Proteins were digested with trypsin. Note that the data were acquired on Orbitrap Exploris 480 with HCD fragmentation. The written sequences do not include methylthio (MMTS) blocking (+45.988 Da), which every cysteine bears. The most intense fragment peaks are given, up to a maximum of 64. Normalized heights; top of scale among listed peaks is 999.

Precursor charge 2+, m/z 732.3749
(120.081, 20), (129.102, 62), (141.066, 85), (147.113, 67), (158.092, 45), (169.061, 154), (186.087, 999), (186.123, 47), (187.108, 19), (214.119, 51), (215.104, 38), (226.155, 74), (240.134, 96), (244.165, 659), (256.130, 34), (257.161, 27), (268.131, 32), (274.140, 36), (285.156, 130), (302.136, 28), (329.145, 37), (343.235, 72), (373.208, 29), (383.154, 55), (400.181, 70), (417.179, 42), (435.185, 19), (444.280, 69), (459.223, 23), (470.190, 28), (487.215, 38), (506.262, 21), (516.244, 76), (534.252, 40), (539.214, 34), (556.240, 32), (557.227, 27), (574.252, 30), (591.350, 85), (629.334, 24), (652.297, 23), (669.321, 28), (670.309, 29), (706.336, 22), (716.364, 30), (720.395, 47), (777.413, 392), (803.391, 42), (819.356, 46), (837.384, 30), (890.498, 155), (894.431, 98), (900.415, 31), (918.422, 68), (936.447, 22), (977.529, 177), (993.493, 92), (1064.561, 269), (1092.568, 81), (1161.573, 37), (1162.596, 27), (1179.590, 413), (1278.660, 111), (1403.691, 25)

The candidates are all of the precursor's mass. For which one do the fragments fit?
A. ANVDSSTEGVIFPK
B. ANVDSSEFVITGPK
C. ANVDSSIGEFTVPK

Answer: C
Matched b and y ions per candidate: 12 for A, 12 for B and 17 for C.

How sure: very strong, 99%
Peaks accounted for: 120.081 [immonium F], 129.102 [y1-H2O], 147.113 [y1], 158.092 [a2], 169.061 [b2-NH3], 186.087 [b2], 186.123 [internal NV-CO], 187.108 [internal VD-CO], 214.119 [internal NV], 215.104 [internal VD], 226.155 [y2-H2O], 244.165 [y2], 257.161 [a3], 268.131 [b3-NH3], 285.156 [b3], 302.136 [internal VDS], 329.145 [internal NVD], 343.235 [y3], 383.154 [b4-NH3], 400.181 [b4], 435.185 [internal GEFT], 444.280 [y4], 459.223 [a5], 470.190 [b5-NH3], 487.215 [b5], 556.240 [b6-H2O], 574.252 [b6], 591.350 [y5], 669.321 [b7-H2O], 670.309 [b7-NH3], 720.395 [y6], 777.413 [y7], 890.498 [y8], 977.529 [y9], 1064.561 [y10], 1161.573 [y11-H2O], 1179.590 [y11], 1278.660 [y12]
Looks chimeric with: SSVVVVGQEYLER [z=2] - 274.140 [b3], 373.208 [b4], 894.431 [y7], 993.493 [y8], 1092.568 [y9]